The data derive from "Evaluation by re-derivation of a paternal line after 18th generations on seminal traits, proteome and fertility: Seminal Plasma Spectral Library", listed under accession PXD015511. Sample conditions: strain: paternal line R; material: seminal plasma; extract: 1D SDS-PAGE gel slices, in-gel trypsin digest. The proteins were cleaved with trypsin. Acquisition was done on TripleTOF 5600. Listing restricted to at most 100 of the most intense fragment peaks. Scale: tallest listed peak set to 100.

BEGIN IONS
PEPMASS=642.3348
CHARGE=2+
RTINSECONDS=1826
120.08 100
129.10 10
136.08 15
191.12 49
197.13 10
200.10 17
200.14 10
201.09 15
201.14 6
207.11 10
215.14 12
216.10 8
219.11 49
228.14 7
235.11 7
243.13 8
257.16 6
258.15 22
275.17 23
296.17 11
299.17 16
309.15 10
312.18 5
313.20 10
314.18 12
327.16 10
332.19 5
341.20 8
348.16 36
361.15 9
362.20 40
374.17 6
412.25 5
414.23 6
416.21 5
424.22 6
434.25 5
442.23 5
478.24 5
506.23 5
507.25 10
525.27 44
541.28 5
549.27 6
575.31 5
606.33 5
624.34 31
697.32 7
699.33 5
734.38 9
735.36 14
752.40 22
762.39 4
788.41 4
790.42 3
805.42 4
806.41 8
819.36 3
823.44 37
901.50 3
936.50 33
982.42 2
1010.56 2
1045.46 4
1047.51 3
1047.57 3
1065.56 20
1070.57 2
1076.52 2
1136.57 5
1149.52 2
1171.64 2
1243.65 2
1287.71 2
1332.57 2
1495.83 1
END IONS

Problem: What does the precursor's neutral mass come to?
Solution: First m/z − 1.00728, then × 2: 1282.655 Da.

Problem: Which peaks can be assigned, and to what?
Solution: 120.08 -> immonium F, 219.11 -> b2, 191.12 -> a2, 525.27 -> y4, 362.20 -> y3, 823.44 -> y7, 348.16 -> b3, 624.34 -> y5, 275.17 -> y2, 258.15 -> y2-NH3, 752.40 -> y6, 1065.56 -> y9, 200.10 -> AQ internal, 299.17 -> AQV internal, 136.08 -> immonium Y, 735.36 -> y6-NH3, 215.14 -> EL-CO internal, 129.10 -> y1-H2O, 200.14 -> QV-CO internal, 507.25 -> y4-H2O, 734.38 -> y6-H2O, 216.10 -> SQ internal, 806.41 -> y7-NH3, 243.13 -> EL internal, 228.14 -> QV internal, 442.23 -> ELAQ internal, 606.33 -> y5-H2O, 805.42 -> y7-H2O

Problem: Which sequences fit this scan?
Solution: FAELAQVYSQK
Estimated probability: 0.99

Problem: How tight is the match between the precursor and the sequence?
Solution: Error -0.5 ppm vs. calculated m/z 642.3352.